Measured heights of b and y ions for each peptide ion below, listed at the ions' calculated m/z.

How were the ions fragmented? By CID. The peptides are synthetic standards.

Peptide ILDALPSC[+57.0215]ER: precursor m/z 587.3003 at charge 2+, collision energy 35
[648.277:100] <y5>; [526.324:55] <b5>
[413.239:20] <b4>; [947.425:19] <y8>
[761.361:10] <y6>; [342.202:4] <b3>
[832.398:4] <y7>; [227.175:4] <b2>
[551.224:2] <y4>; [530.758:2] <y9++>
[474.216:1] <y8++>; [623.376:1] <b6>
[464.192:1] <y3>; [999.482:1] <b9>
[870.439:1] <b8>; [304.162:1] <y2>
[324.642:1] <y5++>; [1060.509:1] <y9>
[710.408:1] <b7>; [381.184:1] <y6++>
[175.119:1] <y1>; [416.703:1] <y7++>

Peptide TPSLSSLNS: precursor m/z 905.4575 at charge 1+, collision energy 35
[800.415:100] <b8>; [620.325:44] <y6>
[707.357:42] <y7>; [686.372:39] <b7>
[486.256:22] <b5>; [573.288:15] <b6>
[507.241:14] <y5>; [804.410:14] <y8>
[399.224:10] <b4>; [420.209:3] <y4>
[333.177:2] <y3>; [286.140:1] <b3>

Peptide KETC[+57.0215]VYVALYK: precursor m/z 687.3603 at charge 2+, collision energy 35
[1116.576:100] <y9>; [1245.618:87] <y10>
[1064.544:73] <b9>; [756.429:45] <y6>
[1227.608:41] <b10>; [310.176:34] <y2>
[951.460:32] <b8>; [1015.528:30] <y8>
[494.297:26] <y4>; [855.497:24] <y7>
[880.423:24] <b7>; [593.366:16] <y5>
[423.260:14] <y3>; [618.292:13] <b5>
[781.355:10] <b6>; [258.145:7] <b2>
[476.234:6] <b8++>; [359.193:4] <b3>
[623.313:3] <y10++>; [440.715:3] <b7++>
[558.792:3] <y9++>; [519.223:2] <b4>
[614.308:2] <b10++>; [532.776:2] <b9++>
[508.268:2] <y8++>; [391.181:1] <b6++>
[297.186:1] <y5++>; [428.252:1] <y7++>

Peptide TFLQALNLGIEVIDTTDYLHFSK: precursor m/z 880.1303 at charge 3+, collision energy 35
[1075.062:100] <y19++>; [869.438:60] <y15++>
[983.002:52] <y17++>; [1039.544:34] <y18++>
[925.980:25] <y16++>; [840.928:13] <y14++>
[561.303:9] <b5>; [362.207:8] <b3>
[674.387:7] <b6>; [490.266:5] <b4>
[631.356:4] <y5>; [1226.569:4] <y10>
[518.272:4] <y4>; [1111.542:4] <y9>
[556.275:3] <y9++>; [901.514:3] <b8>
[719.864:3] <y12++>; [1203.123:3] <b21++>
[613.788:2] <y10++>; [1010.494:2] <y8>
[909.446:2] <y7>; [1438.721:2] <y12>
[788.430:2] <b7>; [455.227:2] <y7++>
[249.123:2] <b2>; [1339.653:1] <y11>
[670.330:1] <y11++>; [1567.764:1] <y13>
[1200.662:1] <b11>; [381.213:1] <y3>
[1299.731:1] <b12>; [1844.964:1] <b17>

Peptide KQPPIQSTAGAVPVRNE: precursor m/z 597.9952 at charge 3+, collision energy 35
[589.830:100] <b12++>; [614.326:92] <y5>
[841.453:12] <y8>; [540.296:11] <b11++>
[307.666:11] <y5++>; [713.394:9] <y6>
[822.963:7] <b16++>; [476.267:6] <b9++>
[765.941:4] <b15++>; [687.891:4] <b14++>
[504.777:3] <b10++>; [357.201:3] <y6++>
[1178.653:3] <b12>; [951.526:2] <b9>
[832.442:2] <y16++>; [784.431:2] <y7>
[418.204:2] <y3>; [517.273:2] <y4>
[779.441:2] <b7>; [768.412:2] <y15++>
[880.489:2] <b8>; [638.356:1] <b13++>
[1079.584:1] <b11>; [564.350:1] <b5>
[912.490:1] <y9>; [421.230:1] <y8++>
[456.749:1] <y9++>; [692.409:1] <b6>
[550.788:1] <y11++>; [440.748:1] <b8++>
[719.886:1] <y14++>; [259.140:1] <y4++>
[262.103:1] <y2>; [507.272:1] <y10++>
[1008.547:1] <b10>; [451.266:1] <b4>
[226.137:1] <b4++>; [354.214:1] <b3>
[257.161:1] <b2>; [1100.569:1] <y11>
[671.360:1] <y13++>; [390.224:1] <b7++>

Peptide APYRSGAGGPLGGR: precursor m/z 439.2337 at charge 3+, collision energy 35
[574.302:100] <y12++>; [250.153:75] <y5++>
[289.162:65] <y3>; [409.201:61] <b9++>
[499.299:56] <y5>; [622.828:35] <y13++>
[817.395:33] <b9>; [402.246:32] <y4>
[352.180:24] <b7++>; [613.342:22] <y7>
[703.352:20] <b7>; [278.664:19] <y6++>
[457.728:18] <b10++>; [556.320:16] <y6>
[514.270:15] <b11++>; [760.374:12] <b8>
[492.770:11] <y11++>; [380.690:9] <b8++>
[307.174:8] <y7++>; [169.097:7] <b2>
[632.315:6] <b6>; [542.780:5] <b12++>
[316.661:5] <b6++>; [232.140:4] <y2>
[342.693:3] <y8++>; [488.262:2] <b4>
[175.119:2] <y1>; [684.379:2] <y8>
[332.160:1] <b3>; [201.627:1] <y4++>
[244.634:1] <b4++>; [828.432:1] <y10>
[414.720:1] <y10++>; [741.400:1] <y9>
[288.150:1] <b5++>; [571.291:1] <b13++>
[145.085:1] <y3++>; [914.448:1] <b10>

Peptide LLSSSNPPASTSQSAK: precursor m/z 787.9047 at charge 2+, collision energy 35
[973.495:100] <y10>; [602.314:13] <b6>
[1087.538:12] <y11>; [876.442:12] <y9>
[674.821:9] <y14++>; [487.251:8] <y10++>
[708.352:7] <y7>; [779.389:4] <y8>
[1174.570:4] <y12>; [621.320:4] <y6>
[520.273:3] <y5>; [488.271:3] <b5>
[1348.634:2] <y14>; [699.367:2] <b7>
[1261.602:2] <y13>; [867.457:2] <b9>
[631.305:1] <y13++>; [305.182:1] <y3>
[314.207:1] <b3>; [544.273:1] <y11++>
[954.489:1] <b10>; [1055.537:1] <b11>
[731.363:1] <y15++>; [1428.697:1] <b15>
[1270.627:1] <b13>; [438.725:1] <y9++>
[587.789:1] <y12++>; [433.241:1] <y4>
[401.239:1] <b4>; [227.175:1] <b2>
[1357.659:1] <b14>; [1142.569:1] <b12>
[796.420:1] <b8>; [390.198:1] <y8++>

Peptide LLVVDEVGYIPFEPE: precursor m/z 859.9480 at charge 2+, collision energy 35
[1101.619:100] <b10>; [618.277:87] <y5>
[988.535:36] <b9>; [731.361:35] <y6>
[1474.783:24] <b13>; [951.446:10] <y8>
[374.156:10] <y3>; [768.450:8] <b7>
[1345.740:4] <b12>; [245.113:3] <y2>
[669.382:2] <b6>; [1050.514:2] <y9>
[825.472:1] <b8>; [894.424:1] <y7>
[1294.584:1] <y11>; [1393.652:1] <y12>
[425.312:1] <b4>; [1198.672:1] <b11>
[1179.557:1] <y10>; [540.339:1] <b5>
[521.224:1] <y4>; [326.244:1] <b3>
[1571.836:1] <b14>; [1492.721:1] <y13>

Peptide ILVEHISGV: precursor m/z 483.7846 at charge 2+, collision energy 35
[740.394:100] <y7>; [227.175:34] <b2>
[641.325:14] <y6>; [792.461:12] <b7>
[705.429:11] <b6>; [455.286:9] <b4>
[853.478:9] <y8>; [425.245:6] <b8++>
[849.483:6] <b8>; [262.140:5] <y3>
[175.108:5] <y2>; [512.283:4] <y5>
[370.701:4] <y7++>; [592.345:3] <b5>
[326.244:3] <b3>; [375.224:2] <y4>
[396.734:2] <b7++>; [353.218:2] <b6++>
[321.166:1] <y6++>